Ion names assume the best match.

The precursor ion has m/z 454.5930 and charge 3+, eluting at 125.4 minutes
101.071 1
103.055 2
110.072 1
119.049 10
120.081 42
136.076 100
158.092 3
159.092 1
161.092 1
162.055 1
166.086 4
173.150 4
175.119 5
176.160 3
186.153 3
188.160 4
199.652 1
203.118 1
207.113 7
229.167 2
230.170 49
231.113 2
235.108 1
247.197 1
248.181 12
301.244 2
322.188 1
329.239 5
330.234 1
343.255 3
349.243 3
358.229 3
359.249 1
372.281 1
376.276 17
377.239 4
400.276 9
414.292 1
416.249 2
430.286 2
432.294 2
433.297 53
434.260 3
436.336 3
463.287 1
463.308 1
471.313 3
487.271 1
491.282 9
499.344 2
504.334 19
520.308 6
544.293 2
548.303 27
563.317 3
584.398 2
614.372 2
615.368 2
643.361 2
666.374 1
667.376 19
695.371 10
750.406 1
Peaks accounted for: 120.081 is imm F, 136.076 is imm Y, 207.113 is internal YA-28, 230.170 is intact tag, 235.108 is internal YA, 349.243 is a1, 359.249 is y1-17, 376.276 is y1, 377.239 is b1, 416.249 is b2-18, 433.297 is y2, 434.260 is b2, 463.287 is a3, 491.282 is b3, 504.334 is y3, 520.308 is a4, 548.303 is b4, 667.376 is a5, 695.371 is b5
Peptide call: [+229.1629]-FGGGFYAGK[+229.1629] 0.99
PTMs: a TMT 6/10/11-plex tag on the N-terminus and a TMT 6/10/11-plex tag on K9
Theoretical neutral mass: 1360.7545 Da
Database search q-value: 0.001
Order not fixed by the main ion series: none

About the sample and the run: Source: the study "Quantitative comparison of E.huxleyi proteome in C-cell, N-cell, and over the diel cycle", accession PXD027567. Sample organism: Emiliania huxleyi. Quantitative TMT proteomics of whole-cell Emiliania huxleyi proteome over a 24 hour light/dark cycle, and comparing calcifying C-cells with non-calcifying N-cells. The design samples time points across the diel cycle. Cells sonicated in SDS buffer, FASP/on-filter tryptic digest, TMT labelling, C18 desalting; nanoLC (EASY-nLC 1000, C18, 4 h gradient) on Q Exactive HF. Enzyme used for proteolysis: trypsin. Run on Q Exactive HF, fragmented with HCD.